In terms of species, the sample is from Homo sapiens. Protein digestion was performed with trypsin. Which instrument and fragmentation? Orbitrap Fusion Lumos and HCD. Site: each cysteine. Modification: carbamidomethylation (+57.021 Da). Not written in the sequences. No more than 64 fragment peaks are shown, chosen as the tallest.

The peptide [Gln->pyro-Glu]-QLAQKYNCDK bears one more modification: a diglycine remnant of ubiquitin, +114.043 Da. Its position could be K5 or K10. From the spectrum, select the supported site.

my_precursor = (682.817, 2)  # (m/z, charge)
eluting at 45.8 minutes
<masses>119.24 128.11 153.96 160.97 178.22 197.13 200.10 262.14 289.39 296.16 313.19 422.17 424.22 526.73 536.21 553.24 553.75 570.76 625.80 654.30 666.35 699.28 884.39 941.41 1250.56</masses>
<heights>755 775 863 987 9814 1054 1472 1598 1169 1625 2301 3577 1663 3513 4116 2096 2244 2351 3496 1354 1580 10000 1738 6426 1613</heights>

The modified site is K5, giving [Gln->pyro-Glu]-QLAQK[GG]YNCDK. The ions y2+ at 262.14, y3+ at 422.17 and y5+ at 699.28 fit K5 and not K10.

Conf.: 99%
Interpreted peaks: 699.28 is y5+, 941.41 is y6+, 536.21 is y4+, 422.17 is y3+, 526.73 is y7-NH3++, 570.76 is y8++, 313.19 is LAQ internal, 424.22 is b4+, 296.16 is b3+, 262.14 is y2+, 666.35 is b5+, 200.10 is AQ internal, 197.13 is a2+